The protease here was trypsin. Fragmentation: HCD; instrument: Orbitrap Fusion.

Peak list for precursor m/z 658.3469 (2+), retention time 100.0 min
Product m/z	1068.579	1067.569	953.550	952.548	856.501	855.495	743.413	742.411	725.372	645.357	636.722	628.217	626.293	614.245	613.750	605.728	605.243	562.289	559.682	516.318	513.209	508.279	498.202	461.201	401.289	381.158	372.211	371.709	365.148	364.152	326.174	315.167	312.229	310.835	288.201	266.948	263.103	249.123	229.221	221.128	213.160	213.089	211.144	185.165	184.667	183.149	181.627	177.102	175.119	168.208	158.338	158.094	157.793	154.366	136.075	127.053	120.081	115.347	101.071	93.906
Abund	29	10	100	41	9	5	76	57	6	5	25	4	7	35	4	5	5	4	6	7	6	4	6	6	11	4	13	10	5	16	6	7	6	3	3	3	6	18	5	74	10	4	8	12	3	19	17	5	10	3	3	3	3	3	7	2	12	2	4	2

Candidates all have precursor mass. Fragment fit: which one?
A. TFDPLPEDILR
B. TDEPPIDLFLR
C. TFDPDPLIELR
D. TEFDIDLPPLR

TFDPLPEDILR, option A. Per candidate, the matched b and y ions number 13 for A, 2 for B, 8 for C and 2 for D.

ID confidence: very strong, 99%
Peaks accounted for:
imm F 120.081
y1-NH3 158.094
y1 175.119
a2 221.128
b2 249.123
y2 288.201
int DPL 326.174
b3 364.152
y6^2 371.709
y3 401.289
b4 461.201
y4 516.318
y5 645.357
y6-NH3 725.372
y6 742.411
y7 855.495
y8 952.548
y9 1067.569